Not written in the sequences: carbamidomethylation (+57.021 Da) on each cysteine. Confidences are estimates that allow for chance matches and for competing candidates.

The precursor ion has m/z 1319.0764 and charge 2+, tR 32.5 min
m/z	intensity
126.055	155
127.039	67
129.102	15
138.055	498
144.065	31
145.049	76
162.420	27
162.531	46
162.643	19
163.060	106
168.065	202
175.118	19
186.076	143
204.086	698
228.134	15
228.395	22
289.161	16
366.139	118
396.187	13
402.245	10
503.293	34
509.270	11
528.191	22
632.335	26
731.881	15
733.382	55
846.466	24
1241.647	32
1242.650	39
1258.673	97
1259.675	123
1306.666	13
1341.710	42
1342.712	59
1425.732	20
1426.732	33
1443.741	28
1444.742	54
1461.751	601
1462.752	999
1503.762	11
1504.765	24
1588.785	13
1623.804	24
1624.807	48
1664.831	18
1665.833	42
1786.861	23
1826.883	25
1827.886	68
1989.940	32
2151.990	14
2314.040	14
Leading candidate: GVAAN[Glycan:HexNAc2Hex6]LTETLNR (high)
Modifications: an N-glycan of composition HexNAc2Hex6 on N5
Formula: C104H177N19O59
Mass error: -2.0 ppm
Explained intensity: 77%
Observed mass: 2636.138 Da
Labelled peaks: 129.102 (a2) | 138.055 (HexNAc fragment) | 144.065 (HexNAc fragment) | 168.065 (HexNAc-2H2O) | 175.118 (y1) | 186.076 (HexNAc-H2O) | 204.086 (HexNAc) | 228.134 (b3) | 289.161 (y2) | 366.139 (HexHexNAc) | 396.187 (b5-17) | 402.245 (y3) | 503.293 (y4) | 509.270 (b6-17) | 528.191 (Hex2HexNAc) | 632.335 (y5) | 733.382 (y6) | 846.466 (y7) | 1258.673 (Y0) | 1259.675 (Y0 13C) | 1461.751 (Y1) | 1462.752 (Y1 13C) | 1664.831 (Y2) | 1826.883 (Y3)

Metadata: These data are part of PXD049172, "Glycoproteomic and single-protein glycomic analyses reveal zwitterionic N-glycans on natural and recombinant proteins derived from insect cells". The study's record names Spodoptera frugiperda and Trichoplusia ni. Experimental condition: strain: Sf9; material: whole cell lysate; medium: IPL-41 medium without additives; time: 4 days; extract: tryptic glycopeptides, IP-HILIC enriched; fraction: IP-HILIC fraction 37. The protease used was trypsin. Acquired on Orbitrap Exploris 480.